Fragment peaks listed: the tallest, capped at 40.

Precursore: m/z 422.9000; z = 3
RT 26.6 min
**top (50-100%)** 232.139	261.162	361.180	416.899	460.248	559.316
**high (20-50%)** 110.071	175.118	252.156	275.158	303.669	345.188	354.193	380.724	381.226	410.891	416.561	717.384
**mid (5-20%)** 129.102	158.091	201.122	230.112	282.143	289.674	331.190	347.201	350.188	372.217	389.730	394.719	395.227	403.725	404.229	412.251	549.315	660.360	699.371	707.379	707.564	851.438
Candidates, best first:
1) (ac)-EKLHGTVVEGR | strong
PTMs: acetylation on the N-terminus; Chemical formula: C54H91N17O18; Calculated monoisotopic mass: 1265.6728 Da; Share of listed intensity explained: 44%; Observed mass: 1265.678 Da
Fragment assignments:
mz,ion
110.07,immonium H
158.09,y1-NH3
175.12,y1
201.12,int(TV)
232.14,y2
282.14,b2-H2O
350.19,y7-H2O(2+)
361.18,y3
395.23,b3-H2O
460.25,y4
559.32,y5
660.36,y6
699.37,y7-H2O
717.38,y7

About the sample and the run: Species of origin: Homo sapiens. The peptides result from digestion with trypsin. Fragment ions were generated by HCD.